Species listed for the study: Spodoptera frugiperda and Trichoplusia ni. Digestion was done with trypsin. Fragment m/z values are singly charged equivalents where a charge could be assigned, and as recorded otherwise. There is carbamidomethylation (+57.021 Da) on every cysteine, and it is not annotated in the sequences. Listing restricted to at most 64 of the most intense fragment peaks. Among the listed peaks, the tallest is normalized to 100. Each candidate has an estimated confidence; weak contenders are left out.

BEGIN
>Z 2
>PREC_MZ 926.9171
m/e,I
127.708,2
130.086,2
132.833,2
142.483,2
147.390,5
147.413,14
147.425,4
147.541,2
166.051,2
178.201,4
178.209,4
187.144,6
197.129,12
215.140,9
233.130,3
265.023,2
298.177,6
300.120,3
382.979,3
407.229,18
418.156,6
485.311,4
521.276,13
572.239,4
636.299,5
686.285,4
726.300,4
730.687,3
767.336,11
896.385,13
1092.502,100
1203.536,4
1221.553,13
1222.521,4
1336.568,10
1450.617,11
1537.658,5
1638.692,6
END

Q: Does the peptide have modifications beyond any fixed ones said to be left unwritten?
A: Nope.

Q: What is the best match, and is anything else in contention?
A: ITTSNDEPVEMDNPYK
Match confidence: 99%

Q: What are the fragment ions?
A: 1092.502 (y9), 407.229 (y3), 896.385 (y7), 1221.553 (y10), 521.276 (y4), 197.129 (b2-18), 1450.617 (y12), 767.336 (y6), 1336.568 (y11), 215.140 (b2), 1638.692 (y14), 418.156 (TSND internal), 298.177 (b3-18), 187.144 (a2), 636.299 (y5), 1537.658 (y13), 686.285 (PVEMDN internal), 572.239 (PVEMD internal), 1203.536 (y10-18), 130.086 (y1-17)

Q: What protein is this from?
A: 28S ribosomal protein S18c, mitochondrial (LOC113494957, A0A7E5VLY6, Trichoplusia ni), residues 31 to 46.

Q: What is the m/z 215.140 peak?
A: m/z 215.140 represents b2, namely the first 2 residues (IT), charge 1+.